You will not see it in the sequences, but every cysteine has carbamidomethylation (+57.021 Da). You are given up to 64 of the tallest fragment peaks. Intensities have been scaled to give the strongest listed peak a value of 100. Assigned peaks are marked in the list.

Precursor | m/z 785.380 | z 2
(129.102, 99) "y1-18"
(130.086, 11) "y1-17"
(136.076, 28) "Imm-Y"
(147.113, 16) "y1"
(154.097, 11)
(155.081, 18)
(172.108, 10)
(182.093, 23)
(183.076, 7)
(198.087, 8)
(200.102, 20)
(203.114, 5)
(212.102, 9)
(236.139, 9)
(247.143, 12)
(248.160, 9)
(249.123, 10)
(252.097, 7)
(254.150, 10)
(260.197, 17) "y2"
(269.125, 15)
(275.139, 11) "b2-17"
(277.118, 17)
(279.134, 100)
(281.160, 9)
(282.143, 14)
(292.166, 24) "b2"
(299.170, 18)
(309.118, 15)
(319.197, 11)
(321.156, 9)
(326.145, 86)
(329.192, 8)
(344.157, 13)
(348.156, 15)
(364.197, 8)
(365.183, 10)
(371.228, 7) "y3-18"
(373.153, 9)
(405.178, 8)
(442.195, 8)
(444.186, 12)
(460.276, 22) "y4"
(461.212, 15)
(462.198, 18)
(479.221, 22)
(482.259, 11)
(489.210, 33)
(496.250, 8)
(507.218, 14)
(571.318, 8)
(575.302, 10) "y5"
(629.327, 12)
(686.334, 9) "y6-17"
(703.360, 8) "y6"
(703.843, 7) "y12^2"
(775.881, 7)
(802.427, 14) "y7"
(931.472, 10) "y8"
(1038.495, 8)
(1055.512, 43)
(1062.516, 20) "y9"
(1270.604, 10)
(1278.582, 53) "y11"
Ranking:
  YKSEMEVQDAELK: 90%
Theoretical neutral mass: 1568.7392 Da; Matched intensity: 33%; Bonds covered: 10 of 12; Organism: Homo sapiens; Measured neutral mass: 1568.745 Da; Order not shown by the fragments: S3-E4, A10-E11

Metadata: Species sampled: Homo sapiens. The data were collected using HCD fragmentation.